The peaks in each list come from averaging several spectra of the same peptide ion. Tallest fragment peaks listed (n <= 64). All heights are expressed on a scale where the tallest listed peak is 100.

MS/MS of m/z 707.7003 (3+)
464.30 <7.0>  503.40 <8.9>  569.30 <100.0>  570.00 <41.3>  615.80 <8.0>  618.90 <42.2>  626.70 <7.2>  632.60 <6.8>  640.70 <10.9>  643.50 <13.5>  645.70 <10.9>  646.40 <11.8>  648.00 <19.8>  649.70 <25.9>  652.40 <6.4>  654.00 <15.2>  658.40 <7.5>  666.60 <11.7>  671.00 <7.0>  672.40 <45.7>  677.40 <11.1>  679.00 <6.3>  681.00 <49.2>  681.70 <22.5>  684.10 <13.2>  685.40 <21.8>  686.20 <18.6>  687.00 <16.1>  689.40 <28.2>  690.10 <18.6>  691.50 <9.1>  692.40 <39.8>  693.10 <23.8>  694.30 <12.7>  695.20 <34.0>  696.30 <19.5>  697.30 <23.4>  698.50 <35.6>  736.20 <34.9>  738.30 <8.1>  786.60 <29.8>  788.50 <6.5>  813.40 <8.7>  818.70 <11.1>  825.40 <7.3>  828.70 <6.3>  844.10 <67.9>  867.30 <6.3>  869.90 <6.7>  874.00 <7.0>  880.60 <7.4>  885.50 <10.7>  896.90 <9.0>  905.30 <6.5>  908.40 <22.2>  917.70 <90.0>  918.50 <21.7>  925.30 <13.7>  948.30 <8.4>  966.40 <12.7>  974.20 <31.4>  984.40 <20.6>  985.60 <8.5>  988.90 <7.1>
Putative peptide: SSLFDTSFVPLHSSIPATSK
Confidence in the match: very strong, 99%
PTMs: none | Chemical formula: C96H149N23O31 | Theoretical neutral mass: 2120.0790 Da | Share of listed intensity explained: 42% | Taxon: Schizosaccharomyces pombe | Residues whose order the peaks leave open: P10-L11, S13-I15, P16-K20
Fragment ions: {"569.30": "y11^2+", "917.70": "y17^2+", "844.10": "y16^2+", "618.90": "y12^2+", "692.40": "y13^2+", "736.20": "y14^2+", "974.20": "y18^2+", "786.60": "y15^2+", "685.40": "y7-18", "984.40": "b9", "966.40": "b9-18", "666.60": "b12^2+", "503.40": "y5", "985.60": "b9 iso1", "738.30": "b7", "464.30": "y9^2+", "867.30": "b8-18"}

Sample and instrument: Sample: Schizosaccharomyces pombe. The peptide ions were fragmented by CID. Fragment tolerance: 0.5 m/z.